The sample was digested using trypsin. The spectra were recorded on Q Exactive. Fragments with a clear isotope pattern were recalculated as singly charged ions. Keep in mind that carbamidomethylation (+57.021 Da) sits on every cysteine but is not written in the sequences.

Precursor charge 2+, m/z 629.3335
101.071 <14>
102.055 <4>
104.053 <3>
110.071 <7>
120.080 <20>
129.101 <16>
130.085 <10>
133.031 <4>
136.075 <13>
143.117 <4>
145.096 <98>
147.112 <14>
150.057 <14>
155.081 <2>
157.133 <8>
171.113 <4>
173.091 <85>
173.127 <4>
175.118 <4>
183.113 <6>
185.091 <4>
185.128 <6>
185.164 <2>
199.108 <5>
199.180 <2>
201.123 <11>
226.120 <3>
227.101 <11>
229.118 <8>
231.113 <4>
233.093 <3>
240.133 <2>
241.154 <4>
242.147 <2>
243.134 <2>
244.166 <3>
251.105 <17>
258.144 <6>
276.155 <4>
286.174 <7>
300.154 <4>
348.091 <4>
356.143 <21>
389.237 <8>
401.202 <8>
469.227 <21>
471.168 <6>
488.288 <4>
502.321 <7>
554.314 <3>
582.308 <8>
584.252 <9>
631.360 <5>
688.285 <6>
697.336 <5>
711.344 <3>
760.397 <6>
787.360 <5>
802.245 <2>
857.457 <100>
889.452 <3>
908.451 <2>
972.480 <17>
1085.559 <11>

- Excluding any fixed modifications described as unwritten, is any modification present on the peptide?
  No, none.

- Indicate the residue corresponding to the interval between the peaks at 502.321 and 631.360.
  With a residue mass of 129.043, glutamate (E) matches the gap of 129.039.

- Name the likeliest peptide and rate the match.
  1) TALDPEELIEK - confident, 99%

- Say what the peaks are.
  147.112 is y1 | 276.155 is y2 | 389.237 is y3 | 502.321 is y4 | 631.360 is y5 | 760.397 is y6 | 857.457 is y7 | 972.480 is y8 | 1085.559 is y9 | 173.091 is b2 | 286.174 is b3 | 401.202 is b4 | 129.101 is y1-H2O | 130.085 is y1-NH3 | 258.144 is y2-H2O | 155.081 is b2-H2O | 145.096 is a2 | 157.133 is int(AL-CO) | 185.128 is int(AL) | 199.108 is int(PE-CO) | 201.123 is int(LD-CO) | 227.101 is int(PE) | 229.118 is int(LD) | 243.134 is int(EL) | 300.154 is int(ALD) | 356.143 is int(PEE) | 469.227 is int(PEEL) | 471.168 is int(DPEE) | 582.308 is int(PEELI) | 102.055 is E immonium

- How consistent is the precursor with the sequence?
  Since the calculated m/z is 629.3323, the error works out to +1.9 ppm.

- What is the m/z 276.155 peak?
  m/z 276.155 represents y2, namely the last 2 residues (EK), charge 1+.